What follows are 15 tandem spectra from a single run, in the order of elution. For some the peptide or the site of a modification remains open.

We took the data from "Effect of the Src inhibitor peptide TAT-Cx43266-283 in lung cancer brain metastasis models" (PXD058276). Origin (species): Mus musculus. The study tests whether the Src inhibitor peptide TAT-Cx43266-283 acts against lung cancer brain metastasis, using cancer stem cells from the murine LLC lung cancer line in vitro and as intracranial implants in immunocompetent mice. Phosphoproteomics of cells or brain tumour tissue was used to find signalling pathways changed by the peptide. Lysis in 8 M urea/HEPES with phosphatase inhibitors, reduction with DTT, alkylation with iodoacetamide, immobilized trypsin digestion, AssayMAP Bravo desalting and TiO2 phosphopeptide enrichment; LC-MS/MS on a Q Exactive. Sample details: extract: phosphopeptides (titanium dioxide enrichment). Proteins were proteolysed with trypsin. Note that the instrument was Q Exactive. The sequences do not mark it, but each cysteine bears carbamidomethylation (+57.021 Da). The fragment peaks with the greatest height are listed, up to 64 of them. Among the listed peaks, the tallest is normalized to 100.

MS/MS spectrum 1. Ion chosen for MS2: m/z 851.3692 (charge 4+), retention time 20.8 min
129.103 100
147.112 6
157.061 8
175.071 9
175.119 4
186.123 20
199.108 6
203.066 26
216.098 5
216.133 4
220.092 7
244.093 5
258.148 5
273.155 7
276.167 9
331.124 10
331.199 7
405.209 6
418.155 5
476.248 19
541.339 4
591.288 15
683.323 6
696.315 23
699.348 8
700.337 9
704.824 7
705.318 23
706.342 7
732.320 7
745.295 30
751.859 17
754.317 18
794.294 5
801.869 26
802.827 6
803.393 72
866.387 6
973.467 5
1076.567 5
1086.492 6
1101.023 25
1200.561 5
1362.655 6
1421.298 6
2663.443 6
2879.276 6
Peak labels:
147.112,y1
405.209,y4
476.248,y5
706.342,y7
803.393,y8
751.859,y16++
973.467,y21++
1101.023,y24++
203.066,b2
331.124,b3
418.155,b4
129.103,y1-H2O
175.071,a2
216.098,internal TGG
273.155,internal SGK
Potential peptides:
1) SDQSSTEDS(ph)GKPTGGNSGKPTGGDSGKPTEAGSNK - 35%
2) SDQSS(ph)TEDSGKPTGGNSGKPTGGDSGKPTEAGSNK - 35%
3) SDQSST(ph)EDSGKPTGGNSGKPTGGDSGKPTEAGSNK - 15%
The doubt is over which residue is modified.

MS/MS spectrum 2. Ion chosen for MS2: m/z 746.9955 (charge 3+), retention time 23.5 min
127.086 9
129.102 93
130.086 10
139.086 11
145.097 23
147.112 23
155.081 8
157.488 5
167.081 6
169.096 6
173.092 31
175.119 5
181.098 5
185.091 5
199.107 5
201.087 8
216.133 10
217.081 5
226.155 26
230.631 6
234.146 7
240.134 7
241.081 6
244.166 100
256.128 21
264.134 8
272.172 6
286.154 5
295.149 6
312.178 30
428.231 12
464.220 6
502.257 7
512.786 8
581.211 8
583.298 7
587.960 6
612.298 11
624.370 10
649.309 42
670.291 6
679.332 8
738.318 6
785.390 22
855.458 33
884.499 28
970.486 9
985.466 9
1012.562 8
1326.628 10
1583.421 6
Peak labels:
147.112,y1
244.166,y2
502.257,y4
855.458,y8
428.231,y8++
970.486,y9
785.390,y15++
173.092,b2
129.102,y1-H2O
130.086,y1-NH3
226.155,y2-H2O
155.081,b2-H2O
256.128,b3-H2O
145.097,a2
Potential peptides:
1) ATTDNS(ph)PSSKAEDGPAKEEPK - 85%
2) ATT(ph)DNSPSSKAEDGPAKEEPK - 5%
The doubt is over which residue is modified.
Chemical formula: C88H144N25O41P
Monoisotopic mass: 2237.9689 Da

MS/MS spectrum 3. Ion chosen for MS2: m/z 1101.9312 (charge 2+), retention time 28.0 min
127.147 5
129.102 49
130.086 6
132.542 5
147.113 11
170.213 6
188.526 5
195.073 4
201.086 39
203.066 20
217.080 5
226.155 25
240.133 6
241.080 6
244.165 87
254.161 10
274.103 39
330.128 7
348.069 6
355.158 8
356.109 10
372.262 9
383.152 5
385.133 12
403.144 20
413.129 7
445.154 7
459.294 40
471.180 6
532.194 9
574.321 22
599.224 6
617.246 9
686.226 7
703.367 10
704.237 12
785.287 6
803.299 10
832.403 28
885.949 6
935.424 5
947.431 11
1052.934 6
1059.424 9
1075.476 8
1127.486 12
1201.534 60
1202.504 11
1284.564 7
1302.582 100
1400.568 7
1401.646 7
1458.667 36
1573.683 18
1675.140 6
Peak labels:
147.113,y1
244.165,y2
372.262,y3
459.294,y4
574.321,y5
703.367,y6
832.403,y7
947.431,y8
1075.476,y9
1400.568,y12
203.066,b2
274.103,b3
403.144,b4
532.194,b5
704.237,b7
803.299,b8
129.102,y1-H2O
130.086,y1-NH3
226.155,y2-H2O
1201.534,y11-H3PO4
1302.582,y12-H3PO4
1401.646,y13-H3PO4
1458.667,y14-H3PO4
1573.683,y15-H3PO4
385.133,b4-H2O
686.226,b7-H2O
785.287,b8-H2O
1052.934,prec-H3PO4++
201.086,internal AE
330.128,internal AEE
445.154,internal DAEE
Potential peptides:
1) SDAEEDGVTGS(ph)QDEEDSKPK - 98%
Chemical formula: C83H132N23O45P
Monoisotopic mass: 2201.8485 Da

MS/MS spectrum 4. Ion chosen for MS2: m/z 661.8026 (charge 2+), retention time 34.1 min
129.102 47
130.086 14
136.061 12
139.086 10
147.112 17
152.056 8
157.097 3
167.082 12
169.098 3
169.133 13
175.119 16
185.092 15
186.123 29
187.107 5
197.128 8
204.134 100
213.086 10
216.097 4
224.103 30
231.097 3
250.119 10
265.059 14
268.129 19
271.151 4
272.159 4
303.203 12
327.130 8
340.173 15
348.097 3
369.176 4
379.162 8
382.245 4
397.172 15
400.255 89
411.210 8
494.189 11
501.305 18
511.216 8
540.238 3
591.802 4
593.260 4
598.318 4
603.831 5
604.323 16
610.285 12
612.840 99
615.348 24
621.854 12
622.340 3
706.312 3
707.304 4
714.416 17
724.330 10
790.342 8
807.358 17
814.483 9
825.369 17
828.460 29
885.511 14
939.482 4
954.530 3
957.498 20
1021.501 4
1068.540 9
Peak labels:
147.112,y1
204.134,y2
303.203,y3
400.255,y4
501.305,y5
615.348,y6
714.416,y7
828.460,y8
957.498,y9
265.059,b2
129.102,y1-H2O
130.086,y1-NH3
186.123,y2-H2O
187.107,y2-NH3
382.245,y4-H2O
598.318,y6-NH3
939.482,y9-H2O
167.082,b2-H3PO4
268.129,b3-H3PO4
348.097,b3-H2O
397.172,b4-H3PO4
511.216,b5-H3PO4
610.285,b6-H3PO4
724.330,b7-H3PO4
825.369,b8-H3PO4
1021.501,b10-H3PO4
157.097,internal VG
169.133,internal PV-CO
197.128,internal PV
213.086,internal TE-H2O
216.097,internal NT
231.097,internal TE
Potential peptides:
1) S(ph)PTENVNTPVGK - 95%
Chemical formula: C52H88N15O23P
Monoisotopic mass: 1321.5915 Da

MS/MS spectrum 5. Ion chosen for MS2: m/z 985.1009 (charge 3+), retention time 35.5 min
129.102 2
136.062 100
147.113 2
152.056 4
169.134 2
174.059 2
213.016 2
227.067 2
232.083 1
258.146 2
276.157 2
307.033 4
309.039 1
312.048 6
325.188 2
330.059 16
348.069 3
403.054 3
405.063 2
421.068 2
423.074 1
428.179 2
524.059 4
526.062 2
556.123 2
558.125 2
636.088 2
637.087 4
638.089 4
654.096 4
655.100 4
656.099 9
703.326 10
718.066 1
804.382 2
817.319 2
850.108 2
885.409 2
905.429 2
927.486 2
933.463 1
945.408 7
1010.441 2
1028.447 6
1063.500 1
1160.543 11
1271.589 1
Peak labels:
147.113,y1
276.157,y2
703.326,y7
804.382,y8
905.429,y9
1063.500,y11
1160.543,y12
174.059,b1
817.319,b7
945.408,b8
129.102,y1-H2O
258.146,y2-H2O
1271.589,y13-NH3
1028.447,b9-H3PO4
Potential peptides:
1) (ac)-MEEGGRDKT(ph)PVQSQQPSATTPSGADEK - 65%
2) (ac)-MEEGGRDKTPVQS(ph)QQPSATTPSGADEK - 20%
The doubt is over which residue is modified.

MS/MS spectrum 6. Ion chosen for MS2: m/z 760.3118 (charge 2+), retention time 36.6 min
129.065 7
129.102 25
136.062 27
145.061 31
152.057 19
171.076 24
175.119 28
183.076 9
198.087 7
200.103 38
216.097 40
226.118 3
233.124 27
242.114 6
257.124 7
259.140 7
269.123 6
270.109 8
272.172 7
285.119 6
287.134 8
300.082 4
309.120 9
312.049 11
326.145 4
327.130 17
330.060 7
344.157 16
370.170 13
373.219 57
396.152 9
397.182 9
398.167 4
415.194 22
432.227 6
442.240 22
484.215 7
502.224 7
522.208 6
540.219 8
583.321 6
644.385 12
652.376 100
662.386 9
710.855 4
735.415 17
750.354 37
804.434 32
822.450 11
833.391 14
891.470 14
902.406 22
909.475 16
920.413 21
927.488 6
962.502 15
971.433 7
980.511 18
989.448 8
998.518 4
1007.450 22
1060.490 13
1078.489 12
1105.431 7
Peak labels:
175.119,y1
373.219,y3
540.219,y4
750.354,y6
1105.431,y9
145.061,b2
216.097,b3
344.157,b4
415.194,b5
502.224,b6
259.140,y2-NH3
442.240,y4-H3PO4
522.208,y4-H2O
652.376,y6-H3PO4
833.391,y7-H3PO4
1007.450,y9-H3PO4
1078.489,y10-H3PO4
198.087,b3-H2O
326.145,b4-H2O
327.130,b4-NH3
397.182,b5-H2O
398.167,b5-NH3
484.215,b6-H2O
129.065,internal GA
200.103,internal AQ
257.124,internal GAQ
269.123,internal QAS-H2O
287.134,internal QAS
Potential peptides:
1) SGAQASST(ph)PLS(ph)PTR - 95%
Chemical formula: C55H96N18O28P2
Monoisotopic mass: 1518.6117 Da

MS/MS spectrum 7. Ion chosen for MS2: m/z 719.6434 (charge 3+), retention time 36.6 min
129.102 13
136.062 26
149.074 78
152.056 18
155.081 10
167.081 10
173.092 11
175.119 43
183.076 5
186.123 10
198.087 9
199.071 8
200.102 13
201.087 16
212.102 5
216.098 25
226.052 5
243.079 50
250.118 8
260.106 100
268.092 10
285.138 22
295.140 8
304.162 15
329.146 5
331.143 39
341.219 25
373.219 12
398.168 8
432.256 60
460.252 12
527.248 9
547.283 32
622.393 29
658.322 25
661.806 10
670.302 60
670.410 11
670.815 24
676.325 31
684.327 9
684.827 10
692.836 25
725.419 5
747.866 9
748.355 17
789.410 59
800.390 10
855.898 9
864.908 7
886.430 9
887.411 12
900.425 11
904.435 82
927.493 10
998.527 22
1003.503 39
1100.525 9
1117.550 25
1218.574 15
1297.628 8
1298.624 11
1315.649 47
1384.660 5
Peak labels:
175.119,y1
304.162,y2
432.256,y3
547.283,y4
676.325,y5
789.410,y6
904.435,y7
1003.503,y8
1117.550,y9
1315.649,y11
658.322,y11++
260.106,b2
331.143,b3
886.430,y7-H2O
887.411,y7-NH3
1100.525,y9-NH3
1297.628,y11-H2O
1298.624,y11-NH3
1384.660,y12-H3PO4
692.836,y12-H3PO4++
800.390,y14-H3PO4++
864.908,y15-H3PO4++
900.425,y16-H3PO4++
243.079,b2-NH3
173.092,internal AE-CO
183.076,internal AE-H2O
198.087,internal SQ-H2O
200.102,internal QA
201.087,internal AE
216.098,internal SQ
329.146,internal QAE
527.248,internal PTNVD
Potential peptides:
1) MQAESQS(ph)PTNVDLEDKER - 98%
Chemical formula: C83H138N25O38PS
Monoisotopic mass: 2155.9093 Da

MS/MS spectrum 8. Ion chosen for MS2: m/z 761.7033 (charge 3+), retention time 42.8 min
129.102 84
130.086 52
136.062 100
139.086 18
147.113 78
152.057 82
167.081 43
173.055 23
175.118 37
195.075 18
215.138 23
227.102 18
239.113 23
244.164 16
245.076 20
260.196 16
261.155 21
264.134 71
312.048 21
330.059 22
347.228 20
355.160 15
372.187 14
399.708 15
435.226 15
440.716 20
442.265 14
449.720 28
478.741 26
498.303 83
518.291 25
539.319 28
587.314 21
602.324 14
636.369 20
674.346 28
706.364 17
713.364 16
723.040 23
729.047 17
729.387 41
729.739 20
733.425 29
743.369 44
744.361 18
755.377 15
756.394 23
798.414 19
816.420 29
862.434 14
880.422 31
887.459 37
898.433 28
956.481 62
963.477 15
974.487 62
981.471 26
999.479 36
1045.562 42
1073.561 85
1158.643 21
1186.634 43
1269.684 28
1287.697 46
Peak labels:
147.113,y1
260.196,y2
347.228,y3
518.291,y5
498.303,b4
729.387,b7
816.420,b8
887.459,b9
974.487,b10
1073.561,b11
1186.634,b12
1287.697,b13
756.394,b15++
129.102,y1-H2O
130.086,y1-NH3
587.314,y6-H3PO4
674.346,y7-H3PO4
898.433,y9-H3PO4
449.720,y9-H3PO4++
999.479,y10-H3PO4
798.414,b8-H2O
399.708,b8-H2O++
435.226,b9-H2O++
956.481,b10-H2O
478.741,b10-H2O++
1269.684,b13-H2O
963.477,b20-H3PO4++
1045.562,a11
1158.643,a12
729.047,prec-H3PO4+++
215.138,internal LT
239.113,internal TH
372.187,internal GNSL
Potential peptides:
1) RLIDSSGSASVLTHSSS(ph)GNSLK - 65%
2) RLIDSSGSASVLTHSS(ph)SGNSLK - 30%
The doubt is over which residue is modified.

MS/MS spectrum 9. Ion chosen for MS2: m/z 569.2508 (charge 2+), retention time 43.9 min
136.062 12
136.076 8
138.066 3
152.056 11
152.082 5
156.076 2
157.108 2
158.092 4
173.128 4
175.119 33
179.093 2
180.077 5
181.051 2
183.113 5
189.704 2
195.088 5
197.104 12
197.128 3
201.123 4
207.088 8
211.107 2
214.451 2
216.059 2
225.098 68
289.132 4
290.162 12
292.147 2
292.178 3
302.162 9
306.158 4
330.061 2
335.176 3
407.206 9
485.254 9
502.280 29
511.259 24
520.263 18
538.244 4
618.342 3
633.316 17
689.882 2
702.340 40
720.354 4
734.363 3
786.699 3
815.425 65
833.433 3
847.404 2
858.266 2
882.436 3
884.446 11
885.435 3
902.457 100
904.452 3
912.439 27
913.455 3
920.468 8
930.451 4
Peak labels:
175.119,y1
306.158,y2
502.280,y4
633.316,y5
225.098,b2
157.108,y1-H2O
158.092,y1-NH3
289.132,y2-NH3
485.254,y4-NH3
702.340,y6-H3PO4
815.425,y7-H3PO4
902.457,y8-H3PO4
207.088,b2-H2O
407.206,b4-H3PO4
538.244,b5-H3PO4
734.363,b7-H3PO4
197.104,a2
520.263,prec-H3PO4++
173.128,internal SI-CO
183.113,internal SI-H2O
197.128,internal PV
201.123,internal SI
Potential peptides:
1) HSIS(ph)MPVMR - 98%
Chemical formula: C44H77N14O15PS2
Monoisotopic mass: 1136.4872 Da
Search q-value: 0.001

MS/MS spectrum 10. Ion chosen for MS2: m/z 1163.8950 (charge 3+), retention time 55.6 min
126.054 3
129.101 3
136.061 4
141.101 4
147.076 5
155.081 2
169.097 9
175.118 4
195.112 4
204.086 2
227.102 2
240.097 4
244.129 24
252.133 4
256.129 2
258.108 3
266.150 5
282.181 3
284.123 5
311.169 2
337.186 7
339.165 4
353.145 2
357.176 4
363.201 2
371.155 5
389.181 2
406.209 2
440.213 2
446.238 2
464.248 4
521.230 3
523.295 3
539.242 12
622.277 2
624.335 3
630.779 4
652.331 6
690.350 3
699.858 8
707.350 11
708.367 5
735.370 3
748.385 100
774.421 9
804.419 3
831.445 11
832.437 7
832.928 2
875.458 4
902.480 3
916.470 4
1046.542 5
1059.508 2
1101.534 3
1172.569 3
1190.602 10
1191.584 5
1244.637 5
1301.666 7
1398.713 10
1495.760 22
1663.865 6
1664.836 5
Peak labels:
175.118,y1
523.295,y5
774.421,y8
831.445,y9
902.480,y10
1046.542,y12
1244.637,y14
1301.666,y15
1398.713,y16
699.858,y16++
1495.760,y17
748.385,y17++
1663.865,y19
832.437,y19++
916.470,y21++
1101.534,y25++
258.108,b2
357.176,b3
240.097,b2-H2O
339.165,b3-H2O
804.419,b8-H3PO4
875.458,b9-H3PO4
1190.602,b12-H3PO4
141.101,internal PA-CO
155.081,internal PG
169.097,internal PA
195.112,internal PP
252.133,internal PPG
256.129,internal SPA
266.150,internal PPA
282.181,internal IPA
284.123,internal PAD
337.186,internal PPAA
363.201,internal PAPP
371.155,internal PADS
406.209,internal PGPPG
446.238,internal PPGPP
539.242,internal PPAASD
Potential peptides:
1) EQVVT(ph)PPAASDIPADSPAPAPPGPTGSAGPPGPPGPR - 50%
2) EQVVTPPAASDIPADS(ph)PAPAPPGPTGSAGPPGPPGPR - 30%
3) EQVVTPPAAS(ph)DIPADSPAPAPPGPTGSAGPPGPPGPR - 5%
The doubt is over which residue is modified.

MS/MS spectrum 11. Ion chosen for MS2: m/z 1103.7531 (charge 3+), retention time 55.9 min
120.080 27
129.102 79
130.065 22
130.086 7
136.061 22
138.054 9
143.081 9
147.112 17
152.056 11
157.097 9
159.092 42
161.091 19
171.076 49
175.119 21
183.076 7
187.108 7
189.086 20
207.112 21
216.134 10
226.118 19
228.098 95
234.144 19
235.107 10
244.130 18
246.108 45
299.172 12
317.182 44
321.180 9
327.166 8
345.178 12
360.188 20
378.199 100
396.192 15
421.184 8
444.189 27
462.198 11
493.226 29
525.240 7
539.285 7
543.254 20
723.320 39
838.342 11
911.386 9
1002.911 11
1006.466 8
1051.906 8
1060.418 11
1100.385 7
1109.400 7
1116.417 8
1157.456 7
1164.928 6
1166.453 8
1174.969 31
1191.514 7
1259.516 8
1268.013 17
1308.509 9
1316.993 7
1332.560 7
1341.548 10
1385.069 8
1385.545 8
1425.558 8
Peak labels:
147.112,y1
234.144,y2
321.180,y3
161.091,y3++
378.199,y4
493.226,y5
723.320,y7
838.342,y8
189.086,b2
246.108,b3
345.178,b4
129.102,y1-H2O
130.086,y1-NH3
216.134,y2-H2O
360.188,y4-H2O
1191.514,y11-H3PO4
1051.906,y18-H3PO4++
1109.400,y19-H3PO4++
1316.993,y22-H3PO4++
171.076,b2-H2O
228.098,b3-H2O
327.166,b4-H2O
317.182,a4
157.097,internal GV
187.108,internal VS
207.112,internal SF-CO
226.118,internal GVS-H2O
235.107,internal SF
244.130,internal GVS
421.184,internal SFW
543.254,internal EQER
120.080,imm(F)
159.092,imm(W)
Potential peptides:
1) STGVSFWTQDS(ph)DENEQERQS(ph)DTEDGSSK - 85%
2) STGVSFWT(ph)QDSDENEQERQS(ph)DTEDGSSK - 5%
The doubt is over which residue is modified.
Chemical formula: C126H191N37O64P2
Monoisotopic mass: 3308.2304 Da

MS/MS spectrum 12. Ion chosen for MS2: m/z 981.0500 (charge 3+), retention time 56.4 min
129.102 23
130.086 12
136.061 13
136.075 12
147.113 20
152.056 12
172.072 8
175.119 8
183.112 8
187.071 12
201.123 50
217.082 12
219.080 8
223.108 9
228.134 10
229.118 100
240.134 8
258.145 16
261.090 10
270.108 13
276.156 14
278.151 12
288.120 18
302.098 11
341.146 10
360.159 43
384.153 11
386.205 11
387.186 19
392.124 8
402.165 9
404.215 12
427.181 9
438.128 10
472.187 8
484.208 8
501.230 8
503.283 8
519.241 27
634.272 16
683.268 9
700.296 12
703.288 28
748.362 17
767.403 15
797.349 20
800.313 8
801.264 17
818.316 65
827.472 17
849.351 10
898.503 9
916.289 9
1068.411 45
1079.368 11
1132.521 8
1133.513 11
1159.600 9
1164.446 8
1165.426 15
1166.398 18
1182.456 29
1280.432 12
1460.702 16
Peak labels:
147.113,y1
276.156,y2
404.215,y3
519.241,y4
634.272,y5
801.264,y6
916.289,y7
1079.368,y8
1166.398,y9
1280.432,y10
1182.456,y21++
229.118,b2
360.159,b3
849.351,b8
1133.513,b11
129.102,y1-H2O
130.086,y1-NH3
258.145,y2-H2O
386.205,y3-H2O
387.186,y3-NH3
501.230,y4-H2O
703.288,y6-H3PO4
392.124,y6-H2O++
818.316,y7-H3PO4
1068.411,y9-H3PO4
201.123,a2
172.072,internal NG
217.082,internal SE
219.080,internal MS
228.134,internal LN
261.090,internal EM
302.098,internal GED
136.075,imm(Y)
Potential peptides:
1) VEMMSEAALNGNGEDLNSYDS(ph)DDQEK - 99%
Chemical formula: C114H178N31O54PS2
Monoisotopic mass: 2940.1314 Da
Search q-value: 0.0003
Apparently also in the isolation window: DATNVGDEGGFAPNILENK/2 at m/z 980.97, with b2 187.071, b3 288.120, b4 402.165, y4 503.283, y8 898.503, y14 1460.702

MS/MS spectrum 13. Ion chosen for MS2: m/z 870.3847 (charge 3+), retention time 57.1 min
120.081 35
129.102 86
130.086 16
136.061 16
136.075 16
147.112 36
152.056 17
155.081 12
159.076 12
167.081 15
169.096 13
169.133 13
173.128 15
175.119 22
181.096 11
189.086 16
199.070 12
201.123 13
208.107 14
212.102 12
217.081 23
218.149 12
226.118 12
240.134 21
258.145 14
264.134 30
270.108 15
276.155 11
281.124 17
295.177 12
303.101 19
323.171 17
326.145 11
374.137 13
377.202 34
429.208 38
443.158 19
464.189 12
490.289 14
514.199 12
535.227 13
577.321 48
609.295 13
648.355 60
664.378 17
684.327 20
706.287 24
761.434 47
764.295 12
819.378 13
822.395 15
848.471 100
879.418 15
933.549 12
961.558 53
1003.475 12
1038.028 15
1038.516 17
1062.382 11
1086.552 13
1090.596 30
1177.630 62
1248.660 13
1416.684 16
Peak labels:
147.112,y1
276.155,y2
377.202,y3
490.289,y4
577.321,y5
648.355,y6
761.434,y7
848.471,y8
961.558,y9
1090.596,y10
1177.630,y11
1248.660,y12
129.102,y1-H2O
130.086,y1-NH3
258.145,y2-H2O
429.208,b5-H3PO4
684.327,b8-H3PO4
764.295,b8-H2O
159.076,internal TG
173.128,internal LS-CO
189.086,internal SE-CO
199.070,internal SE-H2O
201.123,internal LS
212.102,internal PN
217.081,internal SE
326.145,internal PNN
Potential peptides:
1) SSKGS(ph)PTGSS(ph)PNNASELSLASLTEK - 60%
2) SSKGS(ph)PTGS(ph)SPNNASELSLASLTEK - 15%
3) SS(ph)KGSPTGSS(ph)PNNASELSLASLTEK - 10%
4) S(ph)SKGSPTGSS(ph)PNNASELSLASLTEK - 5%
The doubt is over which residue is modified.

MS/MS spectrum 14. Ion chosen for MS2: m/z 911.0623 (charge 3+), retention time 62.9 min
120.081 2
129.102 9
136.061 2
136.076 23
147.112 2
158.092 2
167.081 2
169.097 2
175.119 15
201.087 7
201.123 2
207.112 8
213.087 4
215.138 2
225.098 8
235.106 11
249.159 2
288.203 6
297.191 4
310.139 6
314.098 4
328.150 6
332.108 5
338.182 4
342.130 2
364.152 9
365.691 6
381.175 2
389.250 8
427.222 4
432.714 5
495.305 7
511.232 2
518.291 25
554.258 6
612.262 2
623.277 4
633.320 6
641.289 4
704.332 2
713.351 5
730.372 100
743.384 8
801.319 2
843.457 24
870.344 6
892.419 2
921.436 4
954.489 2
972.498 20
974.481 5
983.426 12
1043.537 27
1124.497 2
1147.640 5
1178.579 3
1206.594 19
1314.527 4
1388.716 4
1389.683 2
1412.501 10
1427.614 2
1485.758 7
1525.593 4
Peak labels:
175.119,y1
288.203,y2
389.250,y3
518.291,y4
633.320,y5
730.372,y6
365.691,y6++
843.457,y7
972.498,y8
1043.537,y9
1206.594,y10
225.098,b2
338.182,b3
554.258,b5
641.289,b6
801.319,b7
1412.501,b12
1525.593,b13
158.092,y1-NH3
713.351,y6-NH3
954.489,y8-H2O
623.277,b6-H2O
870.344,b8-H3PO4
983.426,b9-H3PO4
1314.527,b12-H3PO4
1427.614,b13-H3PO4
201.087,internal AE
201.123,internal LS
207.112,internal YA-CO
213.087,internal PD
215.138,internal TL
235.106,internal YA
314.098,internal ESD-H2O
332.108,internal ESD
342.130,internal PDE
364.152,internal YAE
136.076,imm(Y)
Potential peptides:
1) SHLSESCS(ph)IESDIYAEIPDETLR - 80%
2) SHLSESCSIES(ph)DIYAEIPDETLR - 15%
The doubt is over which residue is modified.

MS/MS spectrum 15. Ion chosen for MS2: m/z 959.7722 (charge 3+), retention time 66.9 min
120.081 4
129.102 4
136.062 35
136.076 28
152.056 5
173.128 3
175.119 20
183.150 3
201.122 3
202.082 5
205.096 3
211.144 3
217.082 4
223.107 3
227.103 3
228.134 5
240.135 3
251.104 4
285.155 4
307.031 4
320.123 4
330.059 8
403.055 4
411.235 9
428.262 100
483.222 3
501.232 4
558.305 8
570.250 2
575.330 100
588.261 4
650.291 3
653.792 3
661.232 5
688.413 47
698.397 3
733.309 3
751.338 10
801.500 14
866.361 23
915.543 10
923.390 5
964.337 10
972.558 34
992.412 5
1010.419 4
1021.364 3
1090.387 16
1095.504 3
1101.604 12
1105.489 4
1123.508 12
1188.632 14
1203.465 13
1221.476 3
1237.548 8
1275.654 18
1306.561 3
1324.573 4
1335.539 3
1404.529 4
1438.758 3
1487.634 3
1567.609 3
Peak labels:
175.119,y1
428.262,y4
575.330,y5
688.413,y6
801.500,y7
915.543,y8
972.558,y9
1101.604,y10
1188.632,y11
1275.654,y12
411.235,y4-NH3
558.305,y5-NH3
661.232,b5-NH3
964.337,b8-NH3
1021.364,b9-NH3
1221.476,b11-NH3
1335.539,b12-NH3
173.128,internal SI-CO
201.122,internal SI
202.082,internal NS
217.082,internal ES
223.107,internal SY-CO
228.134,internal IN
251.104,internal SY
285.155,internal GNL
120.081,imm(F)
136.076,imm(Y)
Potential peptides:
1) QPS(ph)RESTDGSINSYSSEGNLIFPGVR - 60%
2) QPSRES(ph)TDGSINSYSSEGNLIFPGVR - 25%
3) QPSREST(ph)DGSINSYSSEGNLIFPGVR - 5%
The doubt is over which residue is modified.